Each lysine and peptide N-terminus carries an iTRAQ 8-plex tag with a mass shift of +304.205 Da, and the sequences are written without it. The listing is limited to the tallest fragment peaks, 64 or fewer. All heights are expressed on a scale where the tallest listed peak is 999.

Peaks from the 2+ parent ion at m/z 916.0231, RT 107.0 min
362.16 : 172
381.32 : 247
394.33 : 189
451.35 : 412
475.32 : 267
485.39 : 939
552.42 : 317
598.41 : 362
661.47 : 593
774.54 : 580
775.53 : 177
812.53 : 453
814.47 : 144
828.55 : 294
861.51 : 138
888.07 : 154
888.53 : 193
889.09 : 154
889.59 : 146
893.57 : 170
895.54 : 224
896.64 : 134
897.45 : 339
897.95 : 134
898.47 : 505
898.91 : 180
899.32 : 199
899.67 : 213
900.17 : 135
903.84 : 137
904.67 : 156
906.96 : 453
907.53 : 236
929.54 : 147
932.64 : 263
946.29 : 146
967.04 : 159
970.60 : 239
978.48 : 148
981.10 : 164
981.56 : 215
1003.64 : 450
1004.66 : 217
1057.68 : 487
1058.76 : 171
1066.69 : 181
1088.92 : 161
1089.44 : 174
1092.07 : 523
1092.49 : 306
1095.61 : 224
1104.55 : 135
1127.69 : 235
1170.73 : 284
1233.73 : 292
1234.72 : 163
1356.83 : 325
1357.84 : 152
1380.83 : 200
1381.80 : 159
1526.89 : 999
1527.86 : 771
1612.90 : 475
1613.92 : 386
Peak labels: y1 +K (451.35) | y2 +F (598.41) | y4 +TE (828.55) | y6 +AA (970.60) | y7 +S (1057.68) | y8 +I (1170.73) | y10 +GE (1356.83) | b1 +G (362.16) | b2 +L (475.32) | b4 +GE (661.47) | b5 +I (774.54) | b6 +S (861.51) | b7 +A (932.64) | b8 +A (1003.64) | b9 +T (1104.55) | b10 +E (1233.73) | b11 +F (1380.83) | parent-H2O++ (906.96) | b5 M+1 (775.53) | b8 M+1 (1004.66) | y7 M+1 (1058.76) | b10 M+1 (1234.72) | y10 M+1 (1357.84) | b11 M+1 (1381.80)
Candidate: GLGEISAATEFK [firm]
Mods: only the fixed ones
Elemental formula: C68[13C]14H135N19[15N]2O25
Mass error: -1.7 ppm
Explained intensity: 39%
Order not shown by the fragments: G3-E4

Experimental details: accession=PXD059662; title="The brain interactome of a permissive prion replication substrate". The specimen is from Mus musculus. Conditions of this sample: material: brain; treatment: in vivo formaldehyde crosslinking (transcardiac perfusion); extract: anti-PrP immunoprecipitation eluate (HuM-D18 Fab), tryptic peptides. Digested with trypsin. Spectra were acquired by CID fragmentation; the instrument was Orbitrap Fusion. The fragment scans are low resolution (about ±0.5 m/z).